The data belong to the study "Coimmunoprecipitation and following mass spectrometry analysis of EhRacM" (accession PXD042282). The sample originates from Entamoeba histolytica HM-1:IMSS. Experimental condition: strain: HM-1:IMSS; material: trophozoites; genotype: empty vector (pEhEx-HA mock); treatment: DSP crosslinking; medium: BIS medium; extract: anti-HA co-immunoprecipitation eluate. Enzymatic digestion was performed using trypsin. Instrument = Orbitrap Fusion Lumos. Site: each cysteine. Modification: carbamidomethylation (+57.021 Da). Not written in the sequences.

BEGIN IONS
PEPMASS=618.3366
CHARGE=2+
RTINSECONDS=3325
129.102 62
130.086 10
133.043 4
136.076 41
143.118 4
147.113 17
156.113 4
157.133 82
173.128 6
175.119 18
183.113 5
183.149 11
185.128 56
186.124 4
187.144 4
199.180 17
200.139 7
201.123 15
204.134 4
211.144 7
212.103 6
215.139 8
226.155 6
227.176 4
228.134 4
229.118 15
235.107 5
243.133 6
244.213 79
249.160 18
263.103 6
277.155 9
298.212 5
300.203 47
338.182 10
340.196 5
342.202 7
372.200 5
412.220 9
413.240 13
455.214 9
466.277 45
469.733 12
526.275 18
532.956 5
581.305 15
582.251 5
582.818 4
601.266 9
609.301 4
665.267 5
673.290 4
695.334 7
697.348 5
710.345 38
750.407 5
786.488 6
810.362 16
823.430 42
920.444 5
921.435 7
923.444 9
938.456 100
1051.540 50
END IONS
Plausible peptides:
  ALIDIEDYRK (99%)
PTMs: none
Calculated monoisotopic mass: 1234.6558 Da
Mass error: +2.3 ppm
Share of listed intensity explained: 66%
Cleavages seen: 8 of 9
Source protein: Methionine aminopeptidase 2 (EHI_126880, C4LWW4)
Residues whose order the peaks leave open: Y8-R9
Labelled peaks: [(147.11, "y1"), (466.28, "y3"), (581.31, "y4"), (710.35, "y5"), (823.43, "y6"), (412.22, "y6++"), (938.46, "y7"), (469.73, "y7++"), (1051.54, "y8"), (526.28, "y8++"), (582.82, "y9++"), (185.13, "b2"), (298.21, "b3"), (413.24, "b4"), (129.10, "y1-H2O"), (130.09, "y1-NH3"), (920.44, "y7-H2O"), (921.44, "y7-NH3"), (157.13, "a2"), (199.18, "LI-CO internal"), (201.12, "ID-CO internal"), (215.14, "IE-CO internal"), (227.18, "LI internal"), (229.12, "ID internal"), (243.13, "IE internal"), (342.20, "LID internal"), (136.08, "Y immonium")]